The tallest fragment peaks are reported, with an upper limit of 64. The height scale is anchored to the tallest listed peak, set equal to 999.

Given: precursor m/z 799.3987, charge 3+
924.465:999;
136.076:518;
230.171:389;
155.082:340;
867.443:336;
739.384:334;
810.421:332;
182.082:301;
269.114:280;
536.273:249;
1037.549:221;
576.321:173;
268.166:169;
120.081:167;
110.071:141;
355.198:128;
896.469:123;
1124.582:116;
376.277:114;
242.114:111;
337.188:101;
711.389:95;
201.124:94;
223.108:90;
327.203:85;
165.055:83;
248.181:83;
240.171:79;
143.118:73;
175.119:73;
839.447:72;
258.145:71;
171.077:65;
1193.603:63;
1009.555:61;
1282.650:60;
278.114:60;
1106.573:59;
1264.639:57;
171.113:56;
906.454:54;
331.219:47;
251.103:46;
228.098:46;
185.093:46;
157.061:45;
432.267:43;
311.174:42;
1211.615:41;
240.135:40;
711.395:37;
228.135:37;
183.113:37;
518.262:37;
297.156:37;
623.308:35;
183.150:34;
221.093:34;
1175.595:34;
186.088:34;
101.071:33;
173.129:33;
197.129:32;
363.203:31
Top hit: [+229.1629]-TTSGYAGGLSSAYGGLTSPGLSY (confidence 99%)
Mods: a TMT 6/10/11-plex tag on the N-terminus | Chemical formula: C103[13C]4H163N24[15N]O37 | Precursor mass error: -0.1 ppm | Bonds covered: 15 of 22 | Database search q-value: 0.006 | Precursor neutral mass: 2395.174 Da | Peptide ends: one end was not made by the enzyme | Order not fixed by the main ion series: S3-G4, Y13-T17, P19-L21
Interpreted peaks:
- 136.076: imm(Y)
- 143.118: internal GL-CO
- 155.082: internal PG
- 171.113: internal GL
- 173.129: internal LS-CO
- 182.082: y1+
- 183.113: internal LS-H2O
- 185.093: internal SP
- 186.088: internal AGG
- 201.124: internal LS
- 221.093: internal GY
- 228.135: internal GGL
- 230.171: whole tag
- 240.135: internal GLS-H2O
- 242.114: internal SPG
- 251.103: y2-H2O+
- 258.145: internal GLS
- 268.166: internal PGL
- 269.114: y2+
- 278.114: internal YGG
- 331.219: b1+
- 355.198: internal SPGL
- 432.267: b2+
- 518.262: y5-H2O+
- 536.273: y5+
- 576.321: b4+
- 623.308: y6+
- 711.389: a5+
- 739.384: b5+
- 810.421: b6+
- 839.447: a7+
- 867.443: b7+
- 896.469: a8+
- 906.454: b8-H2O+
- 924.465: b8+
- 1009.555: a9+
- 1037.549: b9+
- 1106.573: b10-H2O+
- 1124.582: b10+
- 1193.603: b11-H2O+
- 1211.615: b11+
- 1264.639: b12-H2O+
- 1282.650: b12+

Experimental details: Organism: Homo sapiens. Conditions of this sample: strain: iPSC line with NKX2-1 GFP and SFTPC tdTomato reporters; material: iPSC-derived alveolar epithelial type 2 cells; genotype: doxycycline-inducible KRAS G12D in AAVS1; extract: whole proteome; tmt mix: doxycycline vs vehicle. Protease for the digest: trypsin. Tandem mass spectra were obtained on Q Exactive HF-X. Fragment peaks have been charge-reduced to 1+ wherever their charge could be determined.